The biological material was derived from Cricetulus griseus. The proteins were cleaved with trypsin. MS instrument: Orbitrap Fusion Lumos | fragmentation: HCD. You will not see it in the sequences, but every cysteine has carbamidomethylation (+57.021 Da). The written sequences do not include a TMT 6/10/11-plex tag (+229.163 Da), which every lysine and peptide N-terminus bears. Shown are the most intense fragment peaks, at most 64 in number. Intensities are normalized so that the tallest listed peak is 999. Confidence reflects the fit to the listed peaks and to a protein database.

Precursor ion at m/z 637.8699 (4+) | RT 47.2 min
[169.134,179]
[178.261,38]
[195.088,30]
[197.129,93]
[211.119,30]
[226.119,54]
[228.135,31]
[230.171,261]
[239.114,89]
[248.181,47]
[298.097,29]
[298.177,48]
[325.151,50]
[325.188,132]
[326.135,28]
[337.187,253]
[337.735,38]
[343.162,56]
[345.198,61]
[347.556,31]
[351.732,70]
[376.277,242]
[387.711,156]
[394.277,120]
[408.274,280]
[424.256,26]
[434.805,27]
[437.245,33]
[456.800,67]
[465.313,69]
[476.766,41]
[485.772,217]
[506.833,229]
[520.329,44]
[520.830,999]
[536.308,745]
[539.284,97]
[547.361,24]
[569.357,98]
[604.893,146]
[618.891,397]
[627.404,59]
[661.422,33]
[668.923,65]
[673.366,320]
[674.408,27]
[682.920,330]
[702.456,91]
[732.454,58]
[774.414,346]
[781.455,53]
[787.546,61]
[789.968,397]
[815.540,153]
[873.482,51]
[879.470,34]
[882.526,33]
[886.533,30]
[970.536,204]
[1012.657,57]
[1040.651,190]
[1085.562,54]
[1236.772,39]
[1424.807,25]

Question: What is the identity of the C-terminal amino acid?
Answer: K, that is, lysine.

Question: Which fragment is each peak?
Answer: 376.277 [y1+]; 536.308 [y2+]; 673.366 [y3+]; 337.187 [y3++]; 774.414 [y4+]; 387.711 [y4++]; 873.482 [y5+]; 437.245 [y5++]; 970.536 [y6+]; 485.772 [y6++]; 1085.562 [y7+]; 345.198 [b1+]; 702.456 [b2+]; 351.732 [b2++]; 815.540 [b3+]; 408.274 [b3++]; 456.800 [b4++]; 1040.651 [b5+]; 520.830 [b5++]; 569.357 [b6++]; 1236.772 [b7+]; 618.891 [b7++]; 682.920 [b8++]; 732.454 [b9++]; 789.968 [b10++]; 476.766 [y6-H2O++]; 674.408 [b8-NH3++]; 781.455 [b10-NH3++]; 787.546 [a3+]; 1012.657 [a5+]; 169.134 [int. PV-CO]; 197.129 [int. PV]; 211.119 [int. TH-CO]; 226.119 [int. PQ]; 228.135 [int. VQ]; 239.114 [int. TH]; 298.097 [int. HC]; 298.177 [int. PVT]; 325.188 [int. QPV]; 343.162 [int. QVD]; 424.256 [int. PVQV]; 539.284 [int. PVQVD]; 230.171 [whole tag]

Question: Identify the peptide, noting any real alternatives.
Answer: DKLPQPVQVDPVTHCK (confidence 99%)

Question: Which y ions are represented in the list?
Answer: y1, y2, y3, y4, y5, y6 and y7.

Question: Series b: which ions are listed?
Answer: b1, b2, b3, b4, b5, b6, b7, b8, b9 and b10.